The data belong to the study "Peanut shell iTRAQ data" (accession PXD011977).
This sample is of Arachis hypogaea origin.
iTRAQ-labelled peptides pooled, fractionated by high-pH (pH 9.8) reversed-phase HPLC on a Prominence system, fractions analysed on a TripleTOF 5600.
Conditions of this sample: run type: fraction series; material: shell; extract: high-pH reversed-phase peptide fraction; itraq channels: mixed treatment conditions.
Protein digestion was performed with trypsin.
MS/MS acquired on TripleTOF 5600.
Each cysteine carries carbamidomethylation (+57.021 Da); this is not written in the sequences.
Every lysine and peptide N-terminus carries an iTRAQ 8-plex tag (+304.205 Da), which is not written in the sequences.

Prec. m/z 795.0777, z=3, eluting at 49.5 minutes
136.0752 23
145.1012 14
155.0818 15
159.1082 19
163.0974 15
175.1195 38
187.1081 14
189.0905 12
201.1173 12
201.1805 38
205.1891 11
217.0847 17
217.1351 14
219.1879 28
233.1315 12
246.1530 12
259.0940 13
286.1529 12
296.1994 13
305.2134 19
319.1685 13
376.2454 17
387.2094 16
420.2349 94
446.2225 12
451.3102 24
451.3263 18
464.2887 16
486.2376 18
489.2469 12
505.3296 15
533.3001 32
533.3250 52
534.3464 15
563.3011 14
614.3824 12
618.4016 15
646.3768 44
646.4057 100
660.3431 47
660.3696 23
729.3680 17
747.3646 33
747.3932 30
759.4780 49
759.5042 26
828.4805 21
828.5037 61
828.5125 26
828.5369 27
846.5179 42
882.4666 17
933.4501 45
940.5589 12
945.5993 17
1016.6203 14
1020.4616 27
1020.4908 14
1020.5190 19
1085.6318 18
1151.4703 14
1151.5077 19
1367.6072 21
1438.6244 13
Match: DILISVASEMSGESPGPYAR [very high, 99%]
Formula: C96[13C]7H167N26[15N]O35S | Error: +2.9 ppm | Cleavages seen: 15 of 19
Ions assigned: 175.1195 y1, 246.1530 y2, 563.3011 y5, 660.3431 y6, 747.3646 y7, 933.4501 y9, 1020.4616 y10, 1151.5077 y11, 1367.6072 y13, 1438.6244 y14, 420.2349 b1, 533.3250 b2, 646.4057 b3, 759.5042 b4, 846.5179 b5, 945.5993 b6, 1016.6203 b7, 489.2469 y4-NH3, 729.3680 y7-H2O, 828.5125 b5-H2O, 1085.6318 b8-H2O, 505.3296 a2, 618.4016 a3, 155.0818 internal-PG, 187.1081 internal-SV, 136.0752 immonium Y, 305.2134 intact tag